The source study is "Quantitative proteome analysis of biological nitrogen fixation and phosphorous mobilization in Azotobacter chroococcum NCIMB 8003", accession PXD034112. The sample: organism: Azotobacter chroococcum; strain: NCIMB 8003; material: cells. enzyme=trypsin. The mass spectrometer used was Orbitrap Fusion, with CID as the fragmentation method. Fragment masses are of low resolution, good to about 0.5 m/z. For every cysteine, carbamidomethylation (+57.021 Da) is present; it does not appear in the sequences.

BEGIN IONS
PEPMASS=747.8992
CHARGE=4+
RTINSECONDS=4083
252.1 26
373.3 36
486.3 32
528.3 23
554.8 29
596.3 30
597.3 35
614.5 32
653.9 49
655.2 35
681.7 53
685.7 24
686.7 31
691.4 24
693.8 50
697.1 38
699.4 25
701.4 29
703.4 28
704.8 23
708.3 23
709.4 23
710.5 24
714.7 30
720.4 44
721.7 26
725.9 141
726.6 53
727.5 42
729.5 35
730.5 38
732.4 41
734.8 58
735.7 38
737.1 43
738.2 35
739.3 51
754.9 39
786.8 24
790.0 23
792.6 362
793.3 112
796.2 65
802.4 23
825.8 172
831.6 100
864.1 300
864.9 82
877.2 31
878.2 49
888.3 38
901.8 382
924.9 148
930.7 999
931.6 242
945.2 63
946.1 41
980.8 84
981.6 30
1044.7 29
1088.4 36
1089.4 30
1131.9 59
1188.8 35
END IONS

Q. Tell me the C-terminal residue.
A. That is arginine (R).

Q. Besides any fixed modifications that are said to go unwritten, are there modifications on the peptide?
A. No, none to report.

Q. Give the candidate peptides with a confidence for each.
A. AQSLDVLSSQANIAGYKAVMLAANHYPR
Confidence: 99%
Not ruled out: n/a

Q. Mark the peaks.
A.
b(6)-H2O+: 596.3
b(6)+: 614.5
b(7)-H2O+: 709.4
y(20)+++: 725.9
y(22)+++: 792.6
y(23)+++: 825.8
y(15)++: 831.6
y(24)+++: 864.1
y(25)+++: 901.8
y(26)-NH3+++ or y(26)-H2O+++: 924.9
y(26)+++: 930.7
y(17)++: 945.2
y(18)++: 980.8
y(19)++: 1044.7

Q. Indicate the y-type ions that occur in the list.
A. y15, y17, y18, y19, y20, y22, y23, y24, y25 and y26.

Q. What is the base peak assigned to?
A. It is y(26)+++ at m/z 930.7: the last 26 residues (SLDVLSSQANIAGYKAVMLAANHYPR), charge 3+.

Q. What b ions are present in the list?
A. b6.